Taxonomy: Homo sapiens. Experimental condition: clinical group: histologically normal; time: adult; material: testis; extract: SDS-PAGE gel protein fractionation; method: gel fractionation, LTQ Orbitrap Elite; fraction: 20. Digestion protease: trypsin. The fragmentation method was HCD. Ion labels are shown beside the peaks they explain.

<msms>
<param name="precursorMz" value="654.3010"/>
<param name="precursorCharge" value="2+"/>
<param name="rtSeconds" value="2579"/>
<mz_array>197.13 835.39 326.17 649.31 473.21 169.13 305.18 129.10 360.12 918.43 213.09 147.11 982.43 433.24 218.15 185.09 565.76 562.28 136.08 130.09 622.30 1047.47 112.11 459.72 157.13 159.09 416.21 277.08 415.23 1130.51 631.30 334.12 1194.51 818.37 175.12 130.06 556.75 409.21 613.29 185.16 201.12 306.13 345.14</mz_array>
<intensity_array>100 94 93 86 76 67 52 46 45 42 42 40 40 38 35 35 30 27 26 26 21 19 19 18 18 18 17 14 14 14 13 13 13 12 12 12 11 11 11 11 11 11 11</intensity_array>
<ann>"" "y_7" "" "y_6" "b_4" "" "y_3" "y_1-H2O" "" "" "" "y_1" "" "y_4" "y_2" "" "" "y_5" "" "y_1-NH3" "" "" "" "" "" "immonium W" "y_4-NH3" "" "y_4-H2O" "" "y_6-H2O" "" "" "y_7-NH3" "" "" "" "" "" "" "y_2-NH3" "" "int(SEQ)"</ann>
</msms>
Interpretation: (ac)-LGEMWSEQSAK (prob. 99%)
Mods: acetylation on the N-terminus
Theoretical neutral mass: 1306.5864 Da
Intensity explained: 45%
Bond coverage: 7 of 10
Protein: High mobility group protein B2 (HMGB2, P26583)
Precursor neutral mass: 1306.587 Da